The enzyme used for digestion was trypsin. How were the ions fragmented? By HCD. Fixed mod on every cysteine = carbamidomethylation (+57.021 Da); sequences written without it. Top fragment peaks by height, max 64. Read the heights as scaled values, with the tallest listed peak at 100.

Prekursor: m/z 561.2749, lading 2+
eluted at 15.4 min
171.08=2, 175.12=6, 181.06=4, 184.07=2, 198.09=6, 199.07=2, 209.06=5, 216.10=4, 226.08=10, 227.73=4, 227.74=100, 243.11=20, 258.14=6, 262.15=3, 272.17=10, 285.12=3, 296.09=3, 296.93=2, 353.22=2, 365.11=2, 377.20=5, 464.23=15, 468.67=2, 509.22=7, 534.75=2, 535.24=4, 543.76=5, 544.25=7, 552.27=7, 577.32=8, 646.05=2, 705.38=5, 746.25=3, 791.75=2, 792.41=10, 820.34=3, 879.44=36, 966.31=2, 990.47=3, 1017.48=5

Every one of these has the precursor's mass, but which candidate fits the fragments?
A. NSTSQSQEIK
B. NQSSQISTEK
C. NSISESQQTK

Final answer: B, NQSSQISTEK.

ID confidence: almost certain
Fragment assignments:
377.20 → y3
464.23 → y4
577.32 → y5
705.38 → y6
792.41 → y7
879.44 → y8
243.11 → b2
258.14 → y2-H2O
990.47 → y9-NH3
226.08 → b2-NH3
552.27 → precursor-H2O++